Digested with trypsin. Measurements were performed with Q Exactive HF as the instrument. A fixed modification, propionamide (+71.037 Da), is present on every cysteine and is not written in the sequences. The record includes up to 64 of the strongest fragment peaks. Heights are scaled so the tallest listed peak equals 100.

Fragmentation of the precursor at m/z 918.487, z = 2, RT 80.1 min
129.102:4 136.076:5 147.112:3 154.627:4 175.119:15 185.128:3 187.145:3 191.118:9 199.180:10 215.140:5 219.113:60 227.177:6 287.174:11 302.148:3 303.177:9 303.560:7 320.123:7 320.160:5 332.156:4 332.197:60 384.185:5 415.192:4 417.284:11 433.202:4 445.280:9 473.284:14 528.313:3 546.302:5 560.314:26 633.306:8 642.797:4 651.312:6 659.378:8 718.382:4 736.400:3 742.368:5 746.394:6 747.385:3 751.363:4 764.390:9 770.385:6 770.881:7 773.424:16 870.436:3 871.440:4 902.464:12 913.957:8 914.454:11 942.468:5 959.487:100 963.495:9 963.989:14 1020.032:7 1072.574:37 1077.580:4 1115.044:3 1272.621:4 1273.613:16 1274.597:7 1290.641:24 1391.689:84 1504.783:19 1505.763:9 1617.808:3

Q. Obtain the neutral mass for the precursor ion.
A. Result 1834.959 Da; calc: (m/z − 1.00728) × 2.

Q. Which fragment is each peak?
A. y9 959.49, y12 1391.69, b3 332.20, b2 219.11, y10 1072.57, y5 560.31, y11 1290.64, y13 1504.78, y7 773.42, y11-NH3 1273.61, y1 175.12, y4 473.28, y8 902.46, a4 417.28, int. LI-CO 199.18, a2 191.12, y2 303.18, b4 445.28, b6 764.39, y6 659.38, int. TW[+31.9898] 320.12, int. LI 227.18, int. IT 215.14, y9-NH3 942.47, y11-H2O 1272.62, int. AL 185.13, b5-H2O 528.31, a6 736.40, int. IT-CO 187.15

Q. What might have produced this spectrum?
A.
#1 FALITW[+31.9898]IGENVSGLQR, very likely